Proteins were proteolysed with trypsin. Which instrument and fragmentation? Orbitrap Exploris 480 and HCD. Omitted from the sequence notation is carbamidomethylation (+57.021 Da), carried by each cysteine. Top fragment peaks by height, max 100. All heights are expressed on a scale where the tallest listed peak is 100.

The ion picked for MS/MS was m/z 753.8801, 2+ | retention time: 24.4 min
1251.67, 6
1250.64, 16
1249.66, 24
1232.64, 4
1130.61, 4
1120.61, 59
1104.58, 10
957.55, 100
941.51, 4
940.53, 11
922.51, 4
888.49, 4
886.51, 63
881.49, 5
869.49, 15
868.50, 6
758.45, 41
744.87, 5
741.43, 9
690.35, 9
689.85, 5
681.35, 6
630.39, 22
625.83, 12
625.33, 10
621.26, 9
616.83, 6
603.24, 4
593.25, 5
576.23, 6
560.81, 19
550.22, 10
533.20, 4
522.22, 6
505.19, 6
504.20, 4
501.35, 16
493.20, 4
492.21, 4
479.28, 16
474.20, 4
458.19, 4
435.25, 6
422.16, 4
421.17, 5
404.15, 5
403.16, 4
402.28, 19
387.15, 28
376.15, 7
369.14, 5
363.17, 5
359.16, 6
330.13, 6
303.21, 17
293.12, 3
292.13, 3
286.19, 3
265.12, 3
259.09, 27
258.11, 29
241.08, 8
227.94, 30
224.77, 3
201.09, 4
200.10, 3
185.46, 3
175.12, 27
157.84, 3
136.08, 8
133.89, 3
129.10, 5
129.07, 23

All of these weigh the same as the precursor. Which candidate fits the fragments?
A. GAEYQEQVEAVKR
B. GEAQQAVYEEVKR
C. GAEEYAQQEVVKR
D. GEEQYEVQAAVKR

C, that is, GAEEYAQQEVVKR. Totals of matched b and y ions: 9 for A, 7 for B, 19 for C and 3 for D.

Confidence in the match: 0.99
Ions assigned: 957.55 [y8], 886.51 [y7], 1120.61 [y9], 758.45 [y6], 258.11 [b3], 387.15 [b4], 259.09 [int EE], 175.12 [y1], 1249.66 [y10], 129.07 [b2], 630.39 [y5], 402.28 [y3], 560.81 [y9(2+)], 303.21 [y2], 501.35 [y4], 479.28 [y8(2+)], 869.49 [y7-NH3], 625.83 [y10(2+) iso1], 940.53 [y8-NH3], 625.33 [y10(2+)], 550.22 [b5], 621.26 [b6], 741.43 [y6-NH3], 241.08 [int EE-H2O], 136.08 [imm(Y)], 359.16 [a4], 435.25 [y7-NH3(2+)], 522.22 [a5], 868.50 [y7-H2O], 330.13 [int AEE], 404.15 [int EEY-H2O], 363.17 [int YAQ], 593.25 [a6], 689.85 [y11(2+)], 744.87 [parent-H2O(2+)], 369.14 [b4-H2O], 422.16 [int EEY], 603.24 [b6-H2O], 492.21 [int EYAQ], 201.09 [int AE], 293.12 [int EY], 286.19 [y2-NH3], 265.12 [int EY-CO], 200.10 [int AQ]